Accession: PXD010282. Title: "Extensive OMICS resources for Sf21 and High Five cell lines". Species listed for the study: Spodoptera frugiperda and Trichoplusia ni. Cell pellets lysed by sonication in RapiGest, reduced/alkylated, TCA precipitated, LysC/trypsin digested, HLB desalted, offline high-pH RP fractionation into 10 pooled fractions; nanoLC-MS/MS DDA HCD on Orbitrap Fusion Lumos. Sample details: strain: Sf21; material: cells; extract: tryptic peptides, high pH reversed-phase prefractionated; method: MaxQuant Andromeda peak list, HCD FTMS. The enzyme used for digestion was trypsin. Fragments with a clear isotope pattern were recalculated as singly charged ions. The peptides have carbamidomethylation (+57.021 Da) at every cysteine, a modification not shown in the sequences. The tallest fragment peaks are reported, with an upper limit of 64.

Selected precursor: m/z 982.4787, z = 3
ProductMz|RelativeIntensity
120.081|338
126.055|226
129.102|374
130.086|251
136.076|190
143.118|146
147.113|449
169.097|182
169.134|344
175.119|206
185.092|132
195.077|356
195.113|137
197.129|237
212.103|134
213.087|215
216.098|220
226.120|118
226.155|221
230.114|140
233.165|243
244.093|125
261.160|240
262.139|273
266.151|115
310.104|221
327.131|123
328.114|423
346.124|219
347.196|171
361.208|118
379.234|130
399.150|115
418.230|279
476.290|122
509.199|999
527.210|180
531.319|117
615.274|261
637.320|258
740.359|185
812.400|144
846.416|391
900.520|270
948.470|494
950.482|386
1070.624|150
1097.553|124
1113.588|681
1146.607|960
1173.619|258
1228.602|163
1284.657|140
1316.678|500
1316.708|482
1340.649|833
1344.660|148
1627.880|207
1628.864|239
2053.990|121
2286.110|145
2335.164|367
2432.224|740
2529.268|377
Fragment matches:
mz,ion
120.08,Imm-F
129.10,y(1)-H2O
130.09,y(1)-NH3
136.08,Imm-Y
147.11,y(1)
213.09,b(2)-H2O
262.14,y(2)
266.15,int(APP)
328.11,b(3)-H2O
346.12,b(3)
361.21,y(3)
379.23,int(PPAI)
399.15,b(4)-H2O
476.29,int(PPPAI)
637.32,y(5)
846.42,y(14)++
948.47,y(8)
1097.55,b(20)++
1173.62,y(10)
1228.60,b(22)++
1284.66,y(11)-NH3
2053.99,y(17)
2335.16,y(20)
2432.22,y(21)
2529.27,y(22)
Suggested sequence: ETDAPPPAIQAYFQDQPKPVDFEVDK
How sure: very high
Modified residues: none | Monoisotopic mass: 2944.4131 Da | Error: +0.4 ppm | Share of listed intensity explained: 38% | Cleavages seen: 14 of 25 | Order taken from the database: E1-D3, P7-I9, Q10-Y12, F13-Q16, P17-K18, P19-V20